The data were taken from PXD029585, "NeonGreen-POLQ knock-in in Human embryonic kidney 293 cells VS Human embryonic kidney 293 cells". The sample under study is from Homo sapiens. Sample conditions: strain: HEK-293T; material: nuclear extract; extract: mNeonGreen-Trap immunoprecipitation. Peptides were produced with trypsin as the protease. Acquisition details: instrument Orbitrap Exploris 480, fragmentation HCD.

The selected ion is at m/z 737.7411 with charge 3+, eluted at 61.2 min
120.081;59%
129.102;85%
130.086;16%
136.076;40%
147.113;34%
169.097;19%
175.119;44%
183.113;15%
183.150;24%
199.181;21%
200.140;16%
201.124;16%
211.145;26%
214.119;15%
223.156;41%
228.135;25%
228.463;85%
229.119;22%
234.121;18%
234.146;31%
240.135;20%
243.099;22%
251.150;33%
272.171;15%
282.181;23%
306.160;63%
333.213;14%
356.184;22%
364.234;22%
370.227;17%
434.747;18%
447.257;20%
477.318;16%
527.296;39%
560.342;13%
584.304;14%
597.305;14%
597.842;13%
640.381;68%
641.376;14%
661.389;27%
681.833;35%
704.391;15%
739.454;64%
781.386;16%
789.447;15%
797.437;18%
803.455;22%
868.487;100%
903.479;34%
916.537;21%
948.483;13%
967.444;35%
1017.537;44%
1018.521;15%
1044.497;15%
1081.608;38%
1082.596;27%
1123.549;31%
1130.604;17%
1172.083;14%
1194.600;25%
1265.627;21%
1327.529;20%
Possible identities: {"REQIIVEVNLNNQTLNVSK": "99%"}
Mods: none | Calculated monoisotopic mass: 2210.2019 Da | Intensity explained: 39% | Cleavages seen: 14 of 18 | Protein: Zinc finger protein 652 (ZNF652, Q9Y2D9) | Taxon: Homo sapiens | Measured neutral mass: 2210.201 Da | Order taken from the database: R1-I4, V8-N9
Peak labels: 129.102 y1-H2O; 130.086 y1-NH3; 147.113 y1; 234.146 y2; 333.213 y3; 370.227 b6++; 434.747 b7++; 447.257 y4; 527.296 b4; 560.342 y5; 597.842 b10++; 640.381 b5; 661.389 y6; 739.454 b6; 789.447 y7; 868.487 b7; 903.479 y8; 1017.537 y9; 1081.608 b9; 1130.604 y10